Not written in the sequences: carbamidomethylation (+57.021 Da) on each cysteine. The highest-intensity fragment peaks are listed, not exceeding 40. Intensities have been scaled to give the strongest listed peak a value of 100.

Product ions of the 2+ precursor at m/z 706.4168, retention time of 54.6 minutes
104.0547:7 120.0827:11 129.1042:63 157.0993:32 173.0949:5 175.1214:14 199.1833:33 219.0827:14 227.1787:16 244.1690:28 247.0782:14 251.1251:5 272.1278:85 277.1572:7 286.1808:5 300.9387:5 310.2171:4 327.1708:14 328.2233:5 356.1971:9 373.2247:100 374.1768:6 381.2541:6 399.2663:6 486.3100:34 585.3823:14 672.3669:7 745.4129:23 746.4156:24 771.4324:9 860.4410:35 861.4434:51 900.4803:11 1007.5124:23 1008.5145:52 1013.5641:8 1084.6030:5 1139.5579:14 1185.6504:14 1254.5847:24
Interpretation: LITALEVAEIDPK
Estimated probability: 99%
Other candidates: none close
Chemical formula: C64H110N14O21
Calculated mass: 1410.7970 Da
Precursor mass error: +15.6 ppm
Explained intensity: 25%
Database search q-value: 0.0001
Source protein: Ribosomal RNA small subunit methyltransferase A (rsmA, A0A2R8A3H1)
Location: 260-272
Neutral mass: 1410.819 Da
Ion assignments: 129.1042 y1-H2O; 199.1833 a2; 227.1787 b2; 244.1690 y2; 310.2171 b3-H2O; 381.2541 b4-H2O; 399.2663 b4; 672.3669 y6; 771.4324 y7; 900.4803 y8; 1013.5641 y9; 1084.6030 y10; 1185.6504 y11

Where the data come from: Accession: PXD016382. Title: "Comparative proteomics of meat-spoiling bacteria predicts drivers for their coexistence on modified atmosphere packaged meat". Recorded for this sample: material: bacterial cells; medium: meat simulation medium; time: exponential growth phase. The digestion used trypsin. These are HCD spectra acquired on Q Exactive HF-X.